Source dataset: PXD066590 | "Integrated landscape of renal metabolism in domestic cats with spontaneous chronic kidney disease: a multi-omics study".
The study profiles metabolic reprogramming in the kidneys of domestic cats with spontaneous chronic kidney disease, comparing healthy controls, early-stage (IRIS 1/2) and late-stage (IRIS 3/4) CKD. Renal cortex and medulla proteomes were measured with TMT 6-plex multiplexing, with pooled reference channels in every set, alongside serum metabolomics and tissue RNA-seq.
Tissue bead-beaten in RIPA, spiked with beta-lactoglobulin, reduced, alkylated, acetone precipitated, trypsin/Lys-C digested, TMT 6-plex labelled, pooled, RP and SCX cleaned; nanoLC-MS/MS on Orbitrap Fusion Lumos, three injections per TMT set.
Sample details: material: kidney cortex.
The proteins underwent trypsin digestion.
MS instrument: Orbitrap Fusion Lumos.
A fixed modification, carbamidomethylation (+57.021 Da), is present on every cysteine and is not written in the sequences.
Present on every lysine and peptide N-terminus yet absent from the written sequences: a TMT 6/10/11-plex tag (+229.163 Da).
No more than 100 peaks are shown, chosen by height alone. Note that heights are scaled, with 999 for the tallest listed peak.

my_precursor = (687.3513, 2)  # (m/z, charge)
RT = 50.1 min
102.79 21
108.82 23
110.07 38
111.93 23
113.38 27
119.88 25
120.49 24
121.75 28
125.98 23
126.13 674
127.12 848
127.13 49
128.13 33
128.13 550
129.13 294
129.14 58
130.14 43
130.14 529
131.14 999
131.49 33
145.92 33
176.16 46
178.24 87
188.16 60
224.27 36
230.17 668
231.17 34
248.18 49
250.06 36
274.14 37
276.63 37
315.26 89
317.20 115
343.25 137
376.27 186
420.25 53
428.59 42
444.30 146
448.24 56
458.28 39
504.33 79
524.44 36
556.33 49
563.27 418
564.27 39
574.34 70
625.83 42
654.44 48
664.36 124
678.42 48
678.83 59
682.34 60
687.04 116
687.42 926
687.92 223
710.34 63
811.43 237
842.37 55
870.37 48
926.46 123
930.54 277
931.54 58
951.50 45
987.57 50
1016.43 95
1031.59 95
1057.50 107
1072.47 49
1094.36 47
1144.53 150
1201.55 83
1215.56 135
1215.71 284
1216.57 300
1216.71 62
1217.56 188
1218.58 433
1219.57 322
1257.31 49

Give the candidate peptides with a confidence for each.
SMDFCQK
Certainty: almost certain

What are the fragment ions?
126.13 reporter ion
127.12 reporter ion
127.13 reporter ion
128.13 reporter ion
128.13 reporter ion
129.13 reporter ion
129.14 reporter ion
130.14 reporter ion
130.14 reporter ion
131.14 reporter ion
230.17 cleaved tag
231.17 cleaved tag 13C
317.20 b1
376.27 y1
420.25 a2
448.24 b2
504.33 y2
563.27 b3
564.27 b3 13C
664.36 y3
678.83 parent-NH3^2
682.34 a4
710.34 b4
811.43 y4
842.37 a5
870.37 b5
926.46 y5
1057.50 y6

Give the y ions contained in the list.
y1, y2, y3, y4, y5 and y6.